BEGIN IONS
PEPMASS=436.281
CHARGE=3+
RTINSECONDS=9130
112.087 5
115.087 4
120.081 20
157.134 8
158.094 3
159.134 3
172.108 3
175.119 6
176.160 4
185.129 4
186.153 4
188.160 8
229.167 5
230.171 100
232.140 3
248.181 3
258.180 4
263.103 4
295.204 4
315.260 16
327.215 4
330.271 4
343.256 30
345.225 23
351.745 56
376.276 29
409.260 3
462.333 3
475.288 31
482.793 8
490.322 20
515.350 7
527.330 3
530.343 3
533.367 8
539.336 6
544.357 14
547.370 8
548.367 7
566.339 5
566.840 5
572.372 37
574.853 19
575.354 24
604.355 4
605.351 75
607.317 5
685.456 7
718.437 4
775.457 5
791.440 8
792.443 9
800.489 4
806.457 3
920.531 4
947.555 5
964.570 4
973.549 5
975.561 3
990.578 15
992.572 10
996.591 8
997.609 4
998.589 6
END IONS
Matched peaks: 112.09: immonium R-NH3, 120.08: immonium F, 230.17: tag ion, 258.18: y2-NH3++, 263.10: internal FD, 295.20: y3++, 315.26: a1, 327.22: internal LGR, 343.26: b1, 351.75: y4++, 376.28: y1, 409.26: y5++, 462.33: a2, 482.79: y6++, 490.32: b2, 515.35: y2-NH3, 572.37: y3-NH3, 605.35: b3, 685.46: y4-NH3, 718.44: b4, 775.46: b5, 800.49: y5-NH3, 947.56: y6-NH3
Interpretation: [+229.1629]-IFDLGRK[+229.1629] (confidence 0.99)
Chemical formula: C55[13C]8H105N13[15N]2O14
Calculated mass: 1305.8175 Da
Cleavages seen: 6 of 6
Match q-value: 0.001
Neutral mass: 1305.821 Da
Stretches of unproven order: none

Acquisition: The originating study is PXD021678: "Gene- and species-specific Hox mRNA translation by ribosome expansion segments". Sampled organism(s): Mus musculus. Sample conditions: strain: C3H/10T1/2; material: cell lysate; extract: 4xS1m aptamer RNA pulldown, RNase A eluate. The enzyme used for digestion was trypsin. Acquisition details: instrument LTQ Orbitrap Elite, fragmentation HCD.